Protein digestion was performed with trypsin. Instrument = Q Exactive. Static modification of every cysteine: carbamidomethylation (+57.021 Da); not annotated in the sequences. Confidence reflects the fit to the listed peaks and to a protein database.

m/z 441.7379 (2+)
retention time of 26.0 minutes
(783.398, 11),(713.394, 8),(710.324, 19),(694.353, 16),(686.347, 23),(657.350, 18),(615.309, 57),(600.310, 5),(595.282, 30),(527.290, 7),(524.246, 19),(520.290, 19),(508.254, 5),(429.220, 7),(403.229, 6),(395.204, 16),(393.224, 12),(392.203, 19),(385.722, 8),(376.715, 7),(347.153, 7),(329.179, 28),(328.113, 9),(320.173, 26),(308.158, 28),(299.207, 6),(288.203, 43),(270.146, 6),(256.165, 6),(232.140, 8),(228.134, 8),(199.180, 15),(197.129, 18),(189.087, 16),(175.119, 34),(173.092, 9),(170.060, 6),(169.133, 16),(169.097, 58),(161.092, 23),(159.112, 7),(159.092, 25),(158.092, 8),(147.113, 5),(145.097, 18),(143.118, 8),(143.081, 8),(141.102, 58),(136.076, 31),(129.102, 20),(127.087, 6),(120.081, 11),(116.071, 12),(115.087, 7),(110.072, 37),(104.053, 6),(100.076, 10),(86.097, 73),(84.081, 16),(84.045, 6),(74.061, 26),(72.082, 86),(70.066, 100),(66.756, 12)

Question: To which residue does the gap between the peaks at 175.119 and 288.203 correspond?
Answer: Subtraction gives 113.084, which matches the residue mass of leucine or isoleucine (L/I) (113.084).

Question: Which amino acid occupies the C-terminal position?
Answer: The residue is arginine (R).

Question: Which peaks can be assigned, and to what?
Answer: 175.119 = y1, 288.203 = y2, 403.229 = y3, 615.309 = y5, 308.158 = y5^2+, 686.347 = y6, 783.398 = y7, 392.203 = y7^2+, 197.129 = b2, 158.092 = y1-NH3, 169.133 = a2, 141.102 = int. PA-CO, 169.097 = int. PA, 328.113 = int. PDD, 70.066 = immonium P, 72.082 = immonium V, 86.097 = immonium L/I

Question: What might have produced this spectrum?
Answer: VPAPDDLR
Certainty: very strong